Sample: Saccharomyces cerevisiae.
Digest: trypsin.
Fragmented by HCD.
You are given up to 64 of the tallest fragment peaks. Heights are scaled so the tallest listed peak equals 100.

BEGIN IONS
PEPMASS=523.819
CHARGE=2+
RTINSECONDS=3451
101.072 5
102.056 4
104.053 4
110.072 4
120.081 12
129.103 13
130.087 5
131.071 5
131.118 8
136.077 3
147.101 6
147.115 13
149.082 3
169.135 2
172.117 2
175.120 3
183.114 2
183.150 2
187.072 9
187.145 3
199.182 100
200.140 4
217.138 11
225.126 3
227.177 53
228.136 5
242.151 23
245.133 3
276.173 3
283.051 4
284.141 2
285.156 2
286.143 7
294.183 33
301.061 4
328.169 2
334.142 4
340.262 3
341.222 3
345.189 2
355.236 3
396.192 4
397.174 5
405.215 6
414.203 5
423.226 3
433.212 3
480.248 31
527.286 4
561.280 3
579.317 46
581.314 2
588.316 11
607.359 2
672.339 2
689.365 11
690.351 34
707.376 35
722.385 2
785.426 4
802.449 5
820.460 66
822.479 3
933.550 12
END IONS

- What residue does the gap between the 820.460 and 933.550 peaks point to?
  Gap 113.090: leucine or isoleucine (L/I), residue mass 113.084.

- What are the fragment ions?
  y_1+	147.115
y_2+	294.183
y_3+	423.226
y_4+	480.248
y_5+	579.317
y_6+	707.376
y_7+	820.460
y_8+	933.550
b_2+	227.177
b_3+	340.262
y_1-H2O+	129.103
y_1-NH3+	130.087
y_2-H2O+	276.173
y_3-H2O+	405.215
y_6-H2O+	689.365
y_6-NH3+	690.351
y_6-H2O++	345.189
y_7-H2O+	802.449
a_2+	199.182
GE internal	187.072
QV-CO internal	200.140
QV internal	228.136
IQ internal	242.151
QVG internal	285.156
VGE internal	286.143
GEF internal	334.142
IQV internal	341.222
LIQ internal	355.236
QVGE internal	414.203
VGEF internal	433.212
immonium Q	101.072
immonium E	102.056
immonium F	120.081

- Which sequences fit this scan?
  LLIQVGEFK 0.99

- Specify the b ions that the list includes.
  b2 and b3.

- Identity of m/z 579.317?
  Peak at m/z 579.317, assigned y_5+: the last 5 residues (VGEFK), charge 1+.